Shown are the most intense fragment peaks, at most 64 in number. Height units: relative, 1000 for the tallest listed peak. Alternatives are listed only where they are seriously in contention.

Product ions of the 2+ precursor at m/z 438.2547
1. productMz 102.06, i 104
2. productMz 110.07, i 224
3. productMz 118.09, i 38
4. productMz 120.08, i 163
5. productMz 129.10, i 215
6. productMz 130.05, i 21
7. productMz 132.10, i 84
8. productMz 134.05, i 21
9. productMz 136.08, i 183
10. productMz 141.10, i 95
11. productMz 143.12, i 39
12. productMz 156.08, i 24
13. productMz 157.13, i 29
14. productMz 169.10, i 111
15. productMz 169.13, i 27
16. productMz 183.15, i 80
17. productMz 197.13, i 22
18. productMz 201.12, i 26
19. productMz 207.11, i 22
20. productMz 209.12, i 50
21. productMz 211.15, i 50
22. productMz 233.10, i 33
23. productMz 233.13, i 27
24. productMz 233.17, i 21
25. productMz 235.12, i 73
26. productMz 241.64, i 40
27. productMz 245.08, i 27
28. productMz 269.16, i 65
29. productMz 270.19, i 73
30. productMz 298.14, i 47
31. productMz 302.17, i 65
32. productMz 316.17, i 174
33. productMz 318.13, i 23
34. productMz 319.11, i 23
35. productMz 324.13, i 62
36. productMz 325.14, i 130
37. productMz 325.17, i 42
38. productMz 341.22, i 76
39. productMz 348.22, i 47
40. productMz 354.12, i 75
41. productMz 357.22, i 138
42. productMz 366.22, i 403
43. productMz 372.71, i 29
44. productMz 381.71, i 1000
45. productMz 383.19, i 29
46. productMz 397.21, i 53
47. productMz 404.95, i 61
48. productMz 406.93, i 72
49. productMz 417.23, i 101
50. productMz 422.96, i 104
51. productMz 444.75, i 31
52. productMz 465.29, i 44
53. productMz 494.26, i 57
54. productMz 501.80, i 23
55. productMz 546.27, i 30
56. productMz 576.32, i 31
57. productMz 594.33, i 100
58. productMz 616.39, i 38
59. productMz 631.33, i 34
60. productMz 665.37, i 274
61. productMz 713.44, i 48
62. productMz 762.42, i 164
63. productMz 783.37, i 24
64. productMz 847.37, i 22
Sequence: IPAEVPHI
ID confidence: 99%
PTMs: none; Error: +4.1 ppm; Backbone bonds with an ion: 7 of 7; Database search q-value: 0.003; From protein: Protein ELYS (AHCTF1, Q8WYP5); Species: Homo sapiens; Precursor neutral mass: 874.495 Da; Order not fixed by the main ion series: none
Ions assigned: 102.06 is Imm-E | 110.07 is Imm-H | 132.10 is y1 | 141.10 is int PA-CO | 169.10 is int PA | 169.13 is int VP-CO | 183.15 is a2 | 197.13 is int VP | 211.15 is b2 | 235.12 is int PH | 269.16 is y2 | 298.14 is int PAE | 366.22 is y3 | 372.71 is b7(2+) | 381.71 is y7(2+) | 397.21 is int PAEV | 465.29 is y4 | 494.26 is int PAEVP | 576.32 is y5-H2O | 594.33 is y5 | 631.33 is int PAEVPH | 665.37 is y6 | 762.42 is y7

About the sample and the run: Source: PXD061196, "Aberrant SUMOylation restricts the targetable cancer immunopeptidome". The sample is from Homo sapiens. Sample conditions: strain: Karpas-1106P; material: cells (cell line); health: primary mediastinal large B-cell lymphoma; extract: HLA class-I bound peptides (W6/32 immunopurification). Protease treatment was omitted before the peptides were measured. Mass spectrometer Q Exactive, fragmentation HCD.